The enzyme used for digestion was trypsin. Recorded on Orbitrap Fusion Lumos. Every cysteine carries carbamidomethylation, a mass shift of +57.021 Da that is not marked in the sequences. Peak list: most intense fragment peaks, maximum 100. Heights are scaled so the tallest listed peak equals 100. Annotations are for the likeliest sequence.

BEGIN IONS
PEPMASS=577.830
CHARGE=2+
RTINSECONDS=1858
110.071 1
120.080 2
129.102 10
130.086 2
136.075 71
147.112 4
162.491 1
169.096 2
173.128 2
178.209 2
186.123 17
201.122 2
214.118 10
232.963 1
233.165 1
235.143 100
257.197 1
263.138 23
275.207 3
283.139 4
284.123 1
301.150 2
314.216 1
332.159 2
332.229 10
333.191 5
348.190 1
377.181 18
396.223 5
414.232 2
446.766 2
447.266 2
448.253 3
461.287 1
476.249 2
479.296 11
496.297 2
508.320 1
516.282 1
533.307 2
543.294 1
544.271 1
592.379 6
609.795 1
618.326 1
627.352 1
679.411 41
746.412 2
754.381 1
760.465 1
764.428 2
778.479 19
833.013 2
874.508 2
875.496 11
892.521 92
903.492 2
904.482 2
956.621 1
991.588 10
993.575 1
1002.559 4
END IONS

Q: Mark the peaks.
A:
147.112	y1 +K
275.207	y2 +K
332.229	y3 +G
479.296	y4 +F
592.379	y5 +L
679.411	y6 +S
778.479	y7 +V
892.521	y8 +N
446.766	y8^2
991.588	y9 +V
496.297	y9^2
263.138	b2 +YV
377.181	b3 +N
476.249	b4 +V
129.102	y1-H2O
130.086	y1-NH3
257.197	y2-H2O
314.216	y3-H2O
461.287	y4-H2O
760.465	y7-H2O
874.508	y8-H2O
875.496	y8-NH3
235.143	a2
448.253	a4
173.128	int SL-CO
186.123	int GK
201.122	int SL
214.118	int VN
283.139	int NVS-H2O
301.150	int NVS
333.191	int FGK
348.190	int SLF
414.232	int NVSL
120.080	immonium F
136.075	immonium Y
447.266	y8^2+i

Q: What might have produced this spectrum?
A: YVNVSLFGKK - 99%

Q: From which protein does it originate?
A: Mammalian cell entry related domain protein (Fjoh_4584, A5FB31), residues 295 to 304.

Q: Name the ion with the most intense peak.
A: That peak, m/z 235.143, is a2: the first 2 residues (YV), charge 1+, minus CO.

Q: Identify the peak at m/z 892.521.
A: m/z 892.521 is labelled y8, which refers to the last 8 residues (NVSLFGKK), charge 1+.